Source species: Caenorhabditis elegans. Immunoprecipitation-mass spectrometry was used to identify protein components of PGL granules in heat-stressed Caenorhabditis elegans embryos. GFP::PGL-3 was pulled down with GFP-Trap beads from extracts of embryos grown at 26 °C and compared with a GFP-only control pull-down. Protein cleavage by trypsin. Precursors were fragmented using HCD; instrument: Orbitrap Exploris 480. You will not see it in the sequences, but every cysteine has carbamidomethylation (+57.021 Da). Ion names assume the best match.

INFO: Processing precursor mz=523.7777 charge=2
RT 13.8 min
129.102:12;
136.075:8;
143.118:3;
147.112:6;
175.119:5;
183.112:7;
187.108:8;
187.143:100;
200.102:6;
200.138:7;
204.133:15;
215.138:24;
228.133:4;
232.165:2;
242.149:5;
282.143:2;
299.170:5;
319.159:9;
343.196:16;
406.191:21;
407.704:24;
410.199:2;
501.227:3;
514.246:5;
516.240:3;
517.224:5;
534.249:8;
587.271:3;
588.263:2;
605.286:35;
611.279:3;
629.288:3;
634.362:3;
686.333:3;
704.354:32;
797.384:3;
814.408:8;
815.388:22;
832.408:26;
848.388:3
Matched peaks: {"y1": 147.11, "y2": 204.13, "y3": 319.16, "y4": 406.19, "y5": 534.25, "y6": 605.29, "y7": 704.35, "y8": 832.41, "b2": 215.14, "b3": 343.20, "y1-H2O": 129.10, "y2-NH3": 187.11, "y5-H2O": 516.24, "y5-NH3": 517.22, "y6-H2O": 587.27, "y6-NH3": 588.26, "y8-H2O": 814.41, "y8-NH3": 815.39, "y8-H2O++": 407.70, "a2": 187.14, "AQ internal": 200.10, "QV-CO internal": 200.14, "QV internal": 228.13, "LQ internal": 242.15, "QVA internal": 299.17}
Sequence: TLQVAQSN[+0.9840]GK
Probability correct: 0.99
Alternative assignments: -
Molecular formula: C43H75N13O17; Bonds covered: 8 of 9; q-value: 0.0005; From protein: Probable dynactin subunit 2 (dnc-2, Q09248); Protein's organism: Caenorhabditis elegans; Neutral mass: 1045.541 Da; Order not shown by the fragments: T1-L2